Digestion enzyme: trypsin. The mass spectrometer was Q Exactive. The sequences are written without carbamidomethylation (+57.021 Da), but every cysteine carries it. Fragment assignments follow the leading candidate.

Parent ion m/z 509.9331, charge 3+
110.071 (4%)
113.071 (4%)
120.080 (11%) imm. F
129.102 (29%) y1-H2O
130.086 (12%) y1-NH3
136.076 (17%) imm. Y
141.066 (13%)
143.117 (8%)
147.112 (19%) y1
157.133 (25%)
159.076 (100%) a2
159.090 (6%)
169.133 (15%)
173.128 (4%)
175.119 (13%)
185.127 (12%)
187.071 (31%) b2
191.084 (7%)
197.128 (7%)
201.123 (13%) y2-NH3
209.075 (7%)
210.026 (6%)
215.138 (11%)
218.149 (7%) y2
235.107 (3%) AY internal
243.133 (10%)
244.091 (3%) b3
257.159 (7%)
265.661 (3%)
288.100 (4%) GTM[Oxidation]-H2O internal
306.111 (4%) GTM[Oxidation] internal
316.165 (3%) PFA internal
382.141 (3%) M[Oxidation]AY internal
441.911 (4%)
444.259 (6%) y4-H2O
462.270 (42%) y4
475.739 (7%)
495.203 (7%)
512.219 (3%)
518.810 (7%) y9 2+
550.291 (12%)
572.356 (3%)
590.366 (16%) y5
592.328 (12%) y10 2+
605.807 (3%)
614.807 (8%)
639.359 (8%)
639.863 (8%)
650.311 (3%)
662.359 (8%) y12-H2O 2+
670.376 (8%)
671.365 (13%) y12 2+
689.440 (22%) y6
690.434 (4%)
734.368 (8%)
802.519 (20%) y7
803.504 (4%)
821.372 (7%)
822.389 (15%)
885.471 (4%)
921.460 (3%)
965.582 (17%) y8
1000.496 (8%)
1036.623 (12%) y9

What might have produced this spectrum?
DAGTM[Oxidation]AYLVKPFAK (99%)

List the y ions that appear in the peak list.
y1, y2, y4, y5, y6, y7, y8, y9, y10 and y12.